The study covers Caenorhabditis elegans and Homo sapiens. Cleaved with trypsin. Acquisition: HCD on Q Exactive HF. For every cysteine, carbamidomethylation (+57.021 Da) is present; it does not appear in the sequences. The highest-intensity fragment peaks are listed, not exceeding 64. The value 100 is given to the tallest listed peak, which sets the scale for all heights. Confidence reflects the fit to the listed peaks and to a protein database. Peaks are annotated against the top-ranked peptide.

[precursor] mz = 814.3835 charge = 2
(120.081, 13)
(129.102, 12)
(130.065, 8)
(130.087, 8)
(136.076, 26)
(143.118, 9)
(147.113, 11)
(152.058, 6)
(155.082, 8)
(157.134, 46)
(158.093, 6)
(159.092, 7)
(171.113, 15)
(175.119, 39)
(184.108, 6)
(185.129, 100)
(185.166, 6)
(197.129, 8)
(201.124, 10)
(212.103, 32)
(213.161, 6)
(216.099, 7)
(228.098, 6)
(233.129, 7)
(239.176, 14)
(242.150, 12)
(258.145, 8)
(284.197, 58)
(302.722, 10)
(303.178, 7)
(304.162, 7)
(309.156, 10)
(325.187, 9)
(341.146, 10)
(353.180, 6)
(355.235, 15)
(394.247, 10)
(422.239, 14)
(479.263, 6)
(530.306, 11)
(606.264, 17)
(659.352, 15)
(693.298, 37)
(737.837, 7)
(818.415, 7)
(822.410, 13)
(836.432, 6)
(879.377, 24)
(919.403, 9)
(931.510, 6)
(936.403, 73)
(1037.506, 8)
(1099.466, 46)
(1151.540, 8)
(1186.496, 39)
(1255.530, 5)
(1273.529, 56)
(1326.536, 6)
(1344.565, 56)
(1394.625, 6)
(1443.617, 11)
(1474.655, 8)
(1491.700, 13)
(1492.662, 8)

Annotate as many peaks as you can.
y1	175.119
y2	304.162
y5	606.264
y6	693.298
y7	879.377
y8	936.403
y9	1099.466
y10	1186.496
y11	1273.529
y12	1344.565
b2	185.129
b3	284.197
b4	355.235
y1-NH3	158.093
a2	157.134
internal VA-CO	143.118
internal VA	171.113
internal LV-CO	185.166
internal LV	213.161
internal VAS	258.145
immonium Y	136.076
immonium W	159.092

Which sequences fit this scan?
ALVASSYGWSGNMER (99%)

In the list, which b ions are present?
b2, b3 and b4.

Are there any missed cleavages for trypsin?
There are none.

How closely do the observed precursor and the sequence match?
The theoretical m/z is 814.3803, which gives an error of +3.9 ppm.

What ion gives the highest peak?
The ion at m/z 185.129 is b2, corresponding to the first 2 residues (AL), charge 1+.